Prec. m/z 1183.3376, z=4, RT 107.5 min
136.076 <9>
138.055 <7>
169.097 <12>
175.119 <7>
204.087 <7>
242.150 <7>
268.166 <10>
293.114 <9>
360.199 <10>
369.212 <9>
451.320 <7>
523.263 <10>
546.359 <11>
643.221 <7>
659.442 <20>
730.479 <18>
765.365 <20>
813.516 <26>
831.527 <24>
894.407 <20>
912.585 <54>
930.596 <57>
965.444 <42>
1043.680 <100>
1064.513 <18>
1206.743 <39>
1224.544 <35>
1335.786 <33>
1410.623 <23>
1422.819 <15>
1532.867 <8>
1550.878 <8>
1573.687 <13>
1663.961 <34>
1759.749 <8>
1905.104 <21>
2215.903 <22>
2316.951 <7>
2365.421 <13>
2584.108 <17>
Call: [TMTpro]-QILATVIYESQLQLELPAVTPEDDGEYWC[Carbamidomethyl]VAENQYGQR
Chance of being right: 95%
Formula: C204[13C]7H322N50[15N]2O69S
Precursor mass error: +0.6 ppm
Explained intensity: 96%
Backbone bonds with an ion: 26 of 37
From protein: Myelin-associated glycoprotein (Mag, P07722)
Species: Rattus norvegicus
Measured neutral mass: 4729.321 Da
Peaks accounted for:
175.119 → y1
360.199 → y3
523.263 → y4
765.365 → y6
894.407 → y7
965.444 → y8
1064.513 → y9
1224.544 → y10
1410.623 → y11
1573.687 → y12
1759.749 → y14
2215.903 → y18
2316.951 → y19
2584.108 → y22
546.359 → b2
659.442 → b3
730.479 → b4
831.527 → b5
930.596 → b6
1043.680 → b7
1206.743 → b8
1335.786 → b9
1422.819 → b10
1550.878 → b11
1663.961 → b12
1905.104 → b14
813.516 → b5-H2O
912.585 → b6-H2O
1532.867 → b11-H2O
169.097 → int PA
242.150 → int QL
268.166 → int PAV
293.114 → int YE
369.212 → int PAVT
643.221 → int PEDDGE
136.076 → imm Y

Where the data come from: The sample is from Rattus norvegicus. Conditions of this sample: material: hippocampus; time: young adult (8 weeks old at start); tmt mix: ethanol gavage and water gavage rats; fraction: 3. The protease here was trypsin. Mass spectrometer: Q Exactive HF.